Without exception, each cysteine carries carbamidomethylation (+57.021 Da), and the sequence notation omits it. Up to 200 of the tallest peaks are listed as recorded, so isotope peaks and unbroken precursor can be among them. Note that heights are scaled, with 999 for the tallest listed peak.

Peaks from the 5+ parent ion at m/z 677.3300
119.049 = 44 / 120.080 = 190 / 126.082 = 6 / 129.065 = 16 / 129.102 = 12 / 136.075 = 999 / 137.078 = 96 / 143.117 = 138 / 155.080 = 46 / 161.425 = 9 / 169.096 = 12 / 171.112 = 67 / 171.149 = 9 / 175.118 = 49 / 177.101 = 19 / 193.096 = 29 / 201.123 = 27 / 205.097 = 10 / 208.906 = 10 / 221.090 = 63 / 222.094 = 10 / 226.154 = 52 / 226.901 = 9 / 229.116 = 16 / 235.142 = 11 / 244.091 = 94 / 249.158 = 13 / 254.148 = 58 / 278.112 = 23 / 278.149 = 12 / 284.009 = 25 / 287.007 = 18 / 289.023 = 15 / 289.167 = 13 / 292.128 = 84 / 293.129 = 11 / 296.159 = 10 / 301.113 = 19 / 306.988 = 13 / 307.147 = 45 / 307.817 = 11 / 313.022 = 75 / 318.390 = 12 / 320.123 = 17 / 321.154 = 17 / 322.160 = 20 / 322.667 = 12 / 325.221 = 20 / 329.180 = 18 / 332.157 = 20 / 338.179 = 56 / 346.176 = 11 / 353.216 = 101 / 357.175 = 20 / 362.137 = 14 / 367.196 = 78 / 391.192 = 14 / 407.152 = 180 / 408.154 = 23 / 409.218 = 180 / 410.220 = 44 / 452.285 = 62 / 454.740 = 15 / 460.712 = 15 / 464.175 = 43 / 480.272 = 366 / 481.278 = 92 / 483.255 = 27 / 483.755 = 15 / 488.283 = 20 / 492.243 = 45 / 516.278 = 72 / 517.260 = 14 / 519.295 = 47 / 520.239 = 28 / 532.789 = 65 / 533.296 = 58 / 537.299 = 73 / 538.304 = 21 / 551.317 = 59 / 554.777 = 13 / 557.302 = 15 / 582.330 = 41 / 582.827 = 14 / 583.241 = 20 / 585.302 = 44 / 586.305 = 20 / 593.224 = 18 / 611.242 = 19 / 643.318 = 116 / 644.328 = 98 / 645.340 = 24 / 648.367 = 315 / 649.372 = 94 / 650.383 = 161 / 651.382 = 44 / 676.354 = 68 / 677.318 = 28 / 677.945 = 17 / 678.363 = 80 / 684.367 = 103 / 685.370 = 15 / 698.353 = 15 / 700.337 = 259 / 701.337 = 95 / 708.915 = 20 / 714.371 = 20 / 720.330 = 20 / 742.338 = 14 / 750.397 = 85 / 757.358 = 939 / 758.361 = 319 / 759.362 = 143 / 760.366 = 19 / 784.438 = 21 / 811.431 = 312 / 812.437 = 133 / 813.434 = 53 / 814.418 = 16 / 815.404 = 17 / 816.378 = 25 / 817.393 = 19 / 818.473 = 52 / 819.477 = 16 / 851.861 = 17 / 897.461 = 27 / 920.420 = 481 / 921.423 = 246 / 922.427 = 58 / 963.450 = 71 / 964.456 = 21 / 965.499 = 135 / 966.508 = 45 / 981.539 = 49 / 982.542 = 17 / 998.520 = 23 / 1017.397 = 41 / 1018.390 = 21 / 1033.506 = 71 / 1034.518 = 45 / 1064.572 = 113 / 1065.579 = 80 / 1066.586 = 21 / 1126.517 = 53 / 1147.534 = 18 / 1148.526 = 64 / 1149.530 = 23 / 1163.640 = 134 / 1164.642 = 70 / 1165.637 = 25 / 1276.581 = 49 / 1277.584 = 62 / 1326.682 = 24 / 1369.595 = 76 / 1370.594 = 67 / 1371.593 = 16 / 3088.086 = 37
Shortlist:
1. AVPPTAIPAYPGVVYQDGFYGADLYGGYAAYR [confident, 99%]
Matched intensity: 62%
Backbone bonds with an ion: 16 of 31
Order not shown by the fragments: A1-V2, P3-A6, P8-A9, P11-F19, G21-A22, Y28-A29
Peak identities: 175.118 y1+, 338.179 y2+, 409.218 y3+, 643.318 y5+, 322.160 y5++, 700.337 y6+, 757.358 y7+, 920.420 y8+, 460.712 y8++, 1033.506 y9+, 517.260 y9++, 1148.526 y10+, 1276.581 y12+, 720.330 y13++, 171.112 b2+, 537.299 b6+, 650.383 b7+, 818.473 b9+, 981.539 b10+, 321.154 y2-NH3+, 519.295 b6-H2O+, 143.117 a2+, 129.065 int. GA, 155.080 int. PG, 169.096 int. PA, 177.101 int. GF-CO, 193.096 int. YG-CO, 201.123 int. DL-CO, 205.097 int. GF, 221.090 int. YG, 229.116 int. DL, 244.091 int. QD, 254.148 int. PGV, 278.112 int. YGG, 278.149 int. PPT-H2O, 292.128 int. YQ, 296.159 int. PPT, 301.113 int. QDG, 320.123 int. DGF, 332.157 int. PAY, 353.216 int. AIPA, 357.175 int. GADL, 367.196 int. PPTA, 391.192 int. VYQ, 407.152 int. YQD, 464.175 int. YQDG, 516.278 int. PGVVY, 551.317 int. PTAIPA, 585.302 int. PAYPGV, 120.080 Imm-F, 136.075 Imm-Y, 137.078 Imm-Y 13C, 222.094 int. YG 13C, 293.129 int. YQ 13C, 408.154 int. YQD 13C, 410.220 y3+ 13C, 538.304 b6+ 13C, 586.305 int. PAYPGV 13C, 651.382 b7+ 13C, 701.337 y6+ 13C, 758.361 y7+ 13C, 759.362 y7+ 13C2, 760.366 y7+ 13C3, 819.477 b9+ 13C, 921.423 y8+ 13C, 922.427 y8+ 13C2, 982.542 b10+ 13C, 1034.518 y9+ 13C, 1149.530 y10+ 13C, 1277.584 y12+ 13C

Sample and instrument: Source organism: Homo sapiens. Digest: trypsin. Fragmentation technique: HCD.